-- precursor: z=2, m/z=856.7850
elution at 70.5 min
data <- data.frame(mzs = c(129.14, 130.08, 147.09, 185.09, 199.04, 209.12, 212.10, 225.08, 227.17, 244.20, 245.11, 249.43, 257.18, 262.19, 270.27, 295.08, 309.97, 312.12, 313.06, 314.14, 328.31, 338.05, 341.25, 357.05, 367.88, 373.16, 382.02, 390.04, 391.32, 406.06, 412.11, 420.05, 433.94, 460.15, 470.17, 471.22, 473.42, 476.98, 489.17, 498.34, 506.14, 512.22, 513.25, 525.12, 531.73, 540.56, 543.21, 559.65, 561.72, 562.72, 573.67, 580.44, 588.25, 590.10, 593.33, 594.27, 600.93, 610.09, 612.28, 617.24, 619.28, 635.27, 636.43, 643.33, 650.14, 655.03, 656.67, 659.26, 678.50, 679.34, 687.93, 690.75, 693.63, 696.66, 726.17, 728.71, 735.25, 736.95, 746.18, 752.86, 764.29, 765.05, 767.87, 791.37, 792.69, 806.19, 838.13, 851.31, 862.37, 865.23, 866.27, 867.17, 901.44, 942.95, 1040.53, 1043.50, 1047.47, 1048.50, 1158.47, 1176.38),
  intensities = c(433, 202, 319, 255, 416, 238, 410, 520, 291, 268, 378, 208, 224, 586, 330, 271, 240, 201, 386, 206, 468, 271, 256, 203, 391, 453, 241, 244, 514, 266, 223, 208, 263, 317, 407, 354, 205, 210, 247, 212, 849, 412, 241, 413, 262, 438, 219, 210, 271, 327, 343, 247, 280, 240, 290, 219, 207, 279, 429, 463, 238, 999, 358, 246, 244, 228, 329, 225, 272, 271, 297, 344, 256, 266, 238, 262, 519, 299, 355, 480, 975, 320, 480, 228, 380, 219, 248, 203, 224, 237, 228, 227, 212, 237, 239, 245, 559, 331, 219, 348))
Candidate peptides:
  AAS[Phospho]EES[Phospho]DVEEDEDK (confidence 99%)
Modified residues: phosphorylation on S3 and phosphorylation on S6 | Chemical formula: C60H95N15O39P2 | Calculated monoisotopic mass: 1711.5387 Da | Precursor error: +9.8 ppm | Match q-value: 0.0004 | From protein: Ribosome biogenesis protein ERB1 (ERB1, Q04660) | Location: 18-31 | Organism: Saccharomyces cerevisiae | Residues whose order the peaks leave open: A1-S3, E4-S6, D7-V8
Fragment assignments: [(129.14, "y1-H2O"), (147.09, "y1"), (212.10, "b3-H3PO4"), (244.20, "y2-H2O"), (262.19, "y2"), (309.97, "b3"), (341.25, "b4-H3PO4"), (391.32, "y3"), (470.17, "b5-H3PO4"), (489.17, "y4-NH3"), (506.14, "y4"), (635.27, "y5"), (636.43, "y5 13C"), (735.25, "b6"), (736.95, "y12-H3PO4^2+"), (764.29, "y6"), (851.31, "b8-H3PO4"), (1047.47, "y9-H3PO4"), (1048.50, "y9-H3PO4 13C")]

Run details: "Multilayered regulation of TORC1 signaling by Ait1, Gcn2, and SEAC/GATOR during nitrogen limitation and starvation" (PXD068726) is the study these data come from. Sampled organism(s): Saccharomyces cerevisiae. The proteins were cleaved with trypsin. Measured on Orbitrap Fusion Lumos. Expect fragment mass errors of up to 0.5 m/z.